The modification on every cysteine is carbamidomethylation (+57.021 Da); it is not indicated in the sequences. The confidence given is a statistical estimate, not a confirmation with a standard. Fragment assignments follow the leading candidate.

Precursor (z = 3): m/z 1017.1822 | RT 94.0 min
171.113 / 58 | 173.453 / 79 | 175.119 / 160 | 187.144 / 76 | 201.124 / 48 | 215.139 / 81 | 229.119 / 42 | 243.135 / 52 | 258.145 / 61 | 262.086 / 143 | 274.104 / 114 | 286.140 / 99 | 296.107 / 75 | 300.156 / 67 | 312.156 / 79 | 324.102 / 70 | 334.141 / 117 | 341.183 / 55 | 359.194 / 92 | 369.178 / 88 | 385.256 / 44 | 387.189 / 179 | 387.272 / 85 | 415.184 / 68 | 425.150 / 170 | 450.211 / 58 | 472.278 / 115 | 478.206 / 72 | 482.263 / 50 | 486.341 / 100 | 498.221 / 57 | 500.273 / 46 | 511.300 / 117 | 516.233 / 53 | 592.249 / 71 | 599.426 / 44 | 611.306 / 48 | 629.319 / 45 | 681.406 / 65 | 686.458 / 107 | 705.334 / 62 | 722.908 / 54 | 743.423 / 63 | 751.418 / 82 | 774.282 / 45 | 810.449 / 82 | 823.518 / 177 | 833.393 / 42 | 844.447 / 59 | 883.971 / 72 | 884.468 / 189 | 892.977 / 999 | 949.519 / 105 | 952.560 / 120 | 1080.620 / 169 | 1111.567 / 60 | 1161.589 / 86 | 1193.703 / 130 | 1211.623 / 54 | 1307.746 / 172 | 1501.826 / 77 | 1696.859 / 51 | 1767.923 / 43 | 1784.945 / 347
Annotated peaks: {"internal GI": 171.11, "y1+": 175.12, "a2+": 187.14, "internal VT": 201.12, "b2+": 215.14, "internal EV": 229.12, "internal IE": 243.14, "internal TC": 262.09, "internal TN[+0.9840]G": 274.10, "internal N[+0.9840]GI": 286.14, "internal CY-CO": 296.11, "internal GIE": 300.16, "b3-H2O+": 312.16, "internal CY": 324.10, "a4+": 359.19, "b4-H2O+": 369.18, "b4+": 387.19, "y3+": 387.27, "internal N[+0.9840]GIE": 415.18, "internal TCY": 425.15, "a5+": 472.28, "internal PGEGH": 478.21, "b5-H2O+": 482.26, "y4+": 486.34, "b5+": 500.27, "internal PGEGHN": 592.25, "y5+": 599.43, "b6-H2O+": 611.31, "b6+": 629.32, "y6+": 686.46, "y12++": 722.91, "y13++": 751.42, "y7+": 823.52, "y15++": 844.45, "y16-H2O++": 883.97, "y16-NH3++": 884.47, "y16++": 892.98, "y17++": 949.52, "y8+": 952.56, "y9+": 1080.62, "y20++": 1161.59, "y10+": 1193.70, "y11+": 1307.75, "y13+": 1501.83, "y16-NH3+": 1767.92, "y16+": 1784.95}
First choice: LTN[+0.9840]GIEVTCYIPGEGHNLQEHSIVLVR [very high, 98%]
Modifications: deamidation on N3
Elemental formula: C133H213N37O43S
Monoisotopic mass: 3048.5339 Da
Error: -3.0 ppm
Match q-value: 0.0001
Source protein: Small ribosomal subunit protein uS12 (rpsL, Q8RIL9)
Protein positions: 57-83
Order not shown by the fragments: L1-T2, N3-G4, T8-Y10, G13-E14, L25-V26

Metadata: Derived from Fusobacterium nucleatum subsp. nucleatum ATCC 23726. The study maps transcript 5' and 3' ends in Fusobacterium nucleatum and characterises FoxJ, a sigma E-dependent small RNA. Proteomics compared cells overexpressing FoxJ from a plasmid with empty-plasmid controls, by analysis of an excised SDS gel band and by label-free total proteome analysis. Sample details: strain: ATCC 23726; material: cells; genome: NZ_CP028109.1. Digestion was done with trypsin. Mass spectrometer: Orbitrap Fusion. Fragmentation method: HCD.